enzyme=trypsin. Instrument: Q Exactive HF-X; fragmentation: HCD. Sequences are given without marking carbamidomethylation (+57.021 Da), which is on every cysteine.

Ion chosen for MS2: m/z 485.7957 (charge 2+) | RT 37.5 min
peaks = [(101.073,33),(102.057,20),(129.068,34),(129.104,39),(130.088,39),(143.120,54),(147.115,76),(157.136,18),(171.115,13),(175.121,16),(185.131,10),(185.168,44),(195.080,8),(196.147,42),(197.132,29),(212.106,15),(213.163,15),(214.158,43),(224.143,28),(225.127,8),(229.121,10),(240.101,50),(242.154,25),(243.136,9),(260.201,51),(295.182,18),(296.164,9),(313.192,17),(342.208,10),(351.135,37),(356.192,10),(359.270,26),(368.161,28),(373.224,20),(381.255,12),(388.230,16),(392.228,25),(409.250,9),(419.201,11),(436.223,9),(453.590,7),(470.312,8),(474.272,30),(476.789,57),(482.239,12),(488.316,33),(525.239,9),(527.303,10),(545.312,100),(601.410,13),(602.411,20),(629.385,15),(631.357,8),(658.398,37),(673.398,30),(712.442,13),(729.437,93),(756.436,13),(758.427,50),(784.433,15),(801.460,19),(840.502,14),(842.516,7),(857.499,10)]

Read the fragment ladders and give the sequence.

Converting the precursor at m/z 485.7957 (2+) to neutral mass gives 969.577 Da.

y fragments, read from the C-terminus, starting with one water and one proton (19.018):
y1 175.121: +156.103 = R
y3 373.224: +198.103 = perhaps P + T (order unknown)
y4 474.272: +101.048 = T
y5 545.312: +71.040 = A
y6 658.398: +113.086 = L/I
y7 729.437: +71.039 = A
y8 842.516: +113.079 = L/I
Subtracting the last y ion from MH+: 128.07 = Q

We read the b series from the N-terminus, starting from a proton (1.007):
b2 242.154: +241.147 = perhaps L/I + Q (order unknown)
b3 313.192: +71.038 = A

Result: QLALAT<198.103>R, incomplete where a mass is shown. L = Leu or Ile.

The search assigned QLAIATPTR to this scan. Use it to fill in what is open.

198.103: PT, 198.100 by calculation
The peptide's calculated mass is 969.561 Da.

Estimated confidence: 99%
What each peak is:
101.073 → a(1)
175.121 → y(1)
214.158 → a(2)
224.143 → b(2)-H2O
225.127 → b(2)-NH3
242.154 → b(2)
295.182 → b(3)-H2O
296.164 → b(3)-NH3
313.192 → b(3)
373.224 → y(3)
409.250 → b(4)-NH3
474.272 → y(4)
476.789 → parent-H2O²⁺
527.303 → y(5)-H2O
545.312 → y(5)
658.398 → y(6)
729.437 → y(7)
842.516 → y(8)
Probable second peptide in the scan: IVEQLNVR (2+), giving b(2) 213.163, b(3) 342.208, y(5) 629.385, y(6) 758.427, y(7) 857.499